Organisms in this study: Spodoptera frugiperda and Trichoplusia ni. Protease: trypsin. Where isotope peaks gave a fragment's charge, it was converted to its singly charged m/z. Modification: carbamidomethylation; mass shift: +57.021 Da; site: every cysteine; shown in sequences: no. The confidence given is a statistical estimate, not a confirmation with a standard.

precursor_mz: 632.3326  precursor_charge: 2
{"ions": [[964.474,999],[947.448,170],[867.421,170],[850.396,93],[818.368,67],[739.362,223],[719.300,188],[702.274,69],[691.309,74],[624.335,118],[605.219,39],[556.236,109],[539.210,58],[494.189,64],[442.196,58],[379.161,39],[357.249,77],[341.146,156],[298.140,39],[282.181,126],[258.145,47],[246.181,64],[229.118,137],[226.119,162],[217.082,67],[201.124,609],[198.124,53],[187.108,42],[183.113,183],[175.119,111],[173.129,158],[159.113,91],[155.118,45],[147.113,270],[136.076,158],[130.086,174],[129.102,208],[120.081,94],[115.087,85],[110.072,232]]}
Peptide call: LSVPQDTNYVK
ID confidence: very high
Runners-up: none
Formula: C56H90N14O19 | Calculated mass: 1262.6507 Da | Matched intensity: 80% | Backbone bonds with an ion: 7 of 10 | Source protein: SFRICE_010345 (LOC118273016, A0A2H1WQX2) | Neutral mass: 1262.651 Da
Fragment ions: 129.102 -> y1-H2O | 130.086 -> y1-NH3 | 136.076 -> immonium Y | 147.113 -> y1 | 159.113 -> int SV-CO | 173.129 -> a2 | 183.113 -> b2-H2O | 187.108 -> int SV | 198.124 -> int PQ-CO | 201.124 -> b2 | 217.082 -> int DT | 226.119 -> int PQ | 246.181 -> y2 | 282.181 -> b3-H2O | 341.146 -> int PQD | 379.161 -> int TNY | 442.196 -> int PQDT | 494.189 -> int DTNY | 556.236 -> int PQDTN | 624.335 -> y5 | 719.300 -> int PQDTNY | 739.362 -> y6 | 850.396 -> y7-NH3 | 867.421 -> y7 | 947.448 -> y8-NH3 | 964.474 -> y8